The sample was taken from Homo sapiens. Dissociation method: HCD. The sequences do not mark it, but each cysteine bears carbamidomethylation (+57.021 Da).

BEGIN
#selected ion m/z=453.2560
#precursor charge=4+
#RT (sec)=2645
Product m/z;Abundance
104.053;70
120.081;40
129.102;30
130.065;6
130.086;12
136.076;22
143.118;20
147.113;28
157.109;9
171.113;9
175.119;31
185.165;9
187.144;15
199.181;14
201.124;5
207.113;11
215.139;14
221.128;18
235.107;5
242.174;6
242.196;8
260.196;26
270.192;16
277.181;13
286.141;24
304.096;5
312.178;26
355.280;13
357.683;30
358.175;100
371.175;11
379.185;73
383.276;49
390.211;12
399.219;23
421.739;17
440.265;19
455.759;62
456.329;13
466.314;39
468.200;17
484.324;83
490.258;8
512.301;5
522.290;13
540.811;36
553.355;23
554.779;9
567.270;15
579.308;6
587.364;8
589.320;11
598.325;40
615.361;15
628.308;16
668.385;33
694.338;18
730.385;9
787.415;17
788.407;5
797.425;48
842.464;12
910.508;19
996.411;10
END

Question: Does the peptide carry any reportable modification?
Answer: No.

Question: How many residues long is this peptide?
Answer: Peptide length = 15 residues.

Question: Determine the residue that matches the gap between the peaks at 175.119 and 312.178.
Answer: A gap of 137.059 fits histidine (H), residue mass 137.059.

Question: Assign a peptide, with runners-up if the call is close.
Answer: RILTMDGLIEDIKHR, 99%

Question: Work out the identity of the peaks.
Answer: 104.053: immonium M, 143.118: internal GL-CO, 157.109: y1-H2O, 171.113: internal GL, 175.119: y1, 187.144: internal LT-CO, 215.139: internal LT, 242.196: a2, 270.192: b2, 277.181: y4++, 286.141: internal DGL, 304.096: internal MDG, 312.178: y2, 355.280: a3, 383.276: b3, 390.211: y6-H2O++, 399.219: y6++, 455.759: y7++, 456.329: a4, 466.314: b4-H2O, 484.324: b4, 512.301: y8++, 540.811: y9++, 553.355: y4, 587.364: a5, 589.320: y10-H2O++, 598.325: y10++, 615.361: b5, 668.385: y5, 730.385: b6, 787.415: b7, 797.425: y6, 910.508: y7

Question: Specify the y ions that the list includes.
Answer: y1, y2, y4, y5, y6, y7, y8, y9 and y10.